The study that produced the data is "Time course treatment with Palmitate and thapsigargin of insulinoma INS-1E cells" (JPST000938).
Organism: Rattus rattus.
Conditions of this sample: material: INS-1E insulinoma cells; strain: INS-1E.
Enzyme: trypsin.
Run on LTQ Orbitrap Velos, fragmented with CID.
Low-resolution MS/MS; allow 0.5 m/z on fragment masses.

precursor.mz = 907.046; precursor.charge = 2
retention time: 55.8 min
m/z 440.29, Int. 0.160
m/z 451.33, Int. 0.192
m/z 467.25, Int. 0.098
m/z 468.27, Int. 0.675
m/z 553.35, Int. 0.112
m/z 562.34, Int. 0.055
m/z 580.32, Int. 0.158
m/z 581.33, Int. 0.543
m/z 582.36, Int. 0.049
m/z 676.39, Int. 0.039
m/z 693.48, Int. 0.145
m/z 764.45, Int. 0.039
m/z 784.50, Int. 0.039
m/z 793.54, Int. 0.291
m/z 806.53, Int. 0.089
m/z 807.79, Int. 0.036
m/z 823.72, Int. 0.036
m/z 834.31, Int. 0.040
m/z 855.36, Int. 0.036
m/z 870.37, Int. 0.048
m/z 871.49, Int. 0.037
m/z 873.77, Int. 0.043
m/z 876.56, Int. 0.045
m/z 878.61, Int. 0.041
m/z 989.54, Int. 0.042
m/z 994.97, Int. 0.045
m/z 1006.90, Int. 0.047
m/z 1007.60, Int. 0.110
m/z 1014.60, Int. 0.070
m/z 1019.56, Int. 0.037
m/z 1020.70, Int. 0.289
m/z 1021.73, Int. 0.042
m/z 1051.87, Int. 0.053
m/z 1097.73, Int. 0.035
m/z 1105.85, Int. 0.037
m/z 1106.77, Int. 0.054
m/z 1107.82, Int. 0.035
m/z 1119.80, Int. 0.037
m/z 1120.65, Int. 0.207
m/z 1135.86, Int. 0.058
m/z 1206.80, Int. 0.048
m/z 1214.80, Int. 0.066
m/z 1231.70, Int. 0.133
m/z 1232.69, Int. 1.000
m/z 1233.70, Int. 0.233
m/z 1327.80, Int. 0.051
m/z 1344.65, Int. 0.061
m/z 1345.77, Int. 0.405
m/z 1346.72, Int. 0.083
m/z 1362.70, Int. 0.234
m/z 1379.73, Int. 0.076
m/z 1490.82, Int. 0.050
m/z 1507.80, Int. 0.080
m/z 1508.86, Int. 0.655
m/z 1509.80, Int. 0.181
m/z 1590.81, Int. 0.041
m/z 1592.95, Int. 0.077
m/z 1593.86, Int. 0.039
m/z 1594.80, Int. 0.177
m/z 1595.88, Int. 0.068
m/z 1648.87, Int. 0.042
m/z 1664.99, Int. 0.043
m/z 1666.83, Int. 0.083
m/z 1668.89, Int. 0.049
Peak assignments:
a1	440.29
y1	451.33
b1	468.27
a2	553.35
y2-H2O	562.34
y2	580.32
b2	581.33
b2 iso1	582.36
y3-NH3	676.39
y3	693.48
b4	793.54
y4	806.53
b5-H2O	876.56
b6-H2O	989.54
b6	1007.60
y6	1020.70
y6 iso1	1021.73
b7	1120.65
y8-H2O	1214.80
y8	1232.69
y9-H2O	1327.80
y9	1345.77
y9 iso1	1346.72
b9	1362.70
Candidates, best first:
1. [iTRAQ8plex]-YLPDTLLLEK[iTRAQ8plex] - 0.99
Modifications: an iTRAQ 8-plex tag on the N-terminus and an iTRAQ 8-plex tag on K10
Explained intensity: 62%
Bonds covered: 7 of 9
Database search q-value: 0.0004
From protein: Catechol O-methyltransferase (Comt, P22734)
Location: 190-199
Measured neutral mass: 1812.077 Da